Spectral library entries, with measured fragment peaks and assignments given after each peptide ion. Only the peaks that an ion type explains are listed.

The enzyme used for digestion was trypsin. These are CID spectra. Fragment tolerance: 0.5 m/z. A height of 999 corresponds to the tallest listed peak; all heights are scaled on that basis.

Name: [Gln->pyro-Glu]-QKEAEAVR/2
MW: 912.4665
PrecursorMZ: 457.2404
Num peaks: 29
175.1 191 y1
222.1 234 b2-H2O
240.1 377 b2
274.1 178 y2
345.2 789 y3
351.1 288 b3-H2O
369.2 262 b3
370.2 43 b3 iso1
412.2 56 a4
422.2 111 b4-H2O
440.2 308 b4
441.3 40 b4 iso1
448.1 492 prec-H2O^2
474.3 589 y4
475.3 100 y4 iso1
545.3 800 y5
546.3 179 y5 iso1
551.2 97 b5-H2O
569.3 217 b5
570.4 60 b5 iso1
622.3 25 b6-H2O
640.3 81 b6
656.4 105 y6-H2O
674.4 999 y6
675.3 296 y6 iso1
711.4 36 a7
721.4 31 b7-H2O
739.3 115 b7
740.3 44 b7 iso1
Conf.: 99%